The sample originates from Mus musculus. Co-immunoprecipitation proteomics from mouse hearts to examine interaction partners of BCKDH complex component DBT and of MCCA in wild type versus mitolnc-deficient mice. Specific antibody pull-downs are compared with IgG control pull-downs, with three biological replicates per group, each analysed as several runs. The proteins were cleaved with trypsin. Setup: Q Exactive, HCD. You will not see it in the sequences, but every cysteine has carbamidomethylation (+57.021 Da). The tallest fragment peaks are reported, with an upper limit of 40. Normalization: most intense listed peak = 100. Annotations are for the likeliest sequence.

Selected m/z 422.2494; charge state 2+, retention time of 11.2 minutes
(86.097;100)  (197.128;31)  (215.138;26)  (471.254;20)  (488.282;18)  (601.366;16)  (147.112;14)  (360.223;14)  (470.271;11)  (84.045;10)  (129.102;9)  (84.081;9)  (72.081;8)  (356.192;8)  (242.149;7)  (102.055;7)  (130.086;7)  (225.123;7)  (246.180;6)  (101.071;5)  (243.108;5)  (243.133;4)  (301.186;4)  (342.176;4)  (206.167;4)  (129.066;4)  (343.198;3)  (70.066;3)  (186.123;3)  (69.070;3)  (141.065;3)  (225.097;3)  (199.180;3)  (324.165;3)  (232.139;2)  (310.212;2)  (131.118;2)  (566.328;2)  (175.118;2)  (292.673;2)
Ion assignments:
ion	m/z
y1 +K	147.11
y2 +V	246.18
y3 +N	360.22
y4 +Q	488.28
y5 +I	601.37
y5(2+)	301.19
b2 +EL	243.13
y1-H2O	129.10
y1-NH3	130.09
y3-NH3	343.20
y4-H2O	470.27
y4-NH3	471.25
y5-NH3(2+)	292.67
b2-H2O	225.12
a1	102.06
a2	215.14
internal IQ	242.15
internal QN	243.11
internal QNV	342.18
internal IQN	356.19
V immonium	72.08
E-H2O immonium	84.05
K-NH3 immonium	84.08
L/I immonium	86.10
Q immonium	101.07
Best hit: ELIQNVK
Confidence: 0.99
Mods: none | Monoisotopic mass: 842.4862 Da | Precursor mass error: -2.3 ppm | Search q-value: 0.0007 | Organism: Mus musculus | Residues whose order the peaks leave open: E1-L2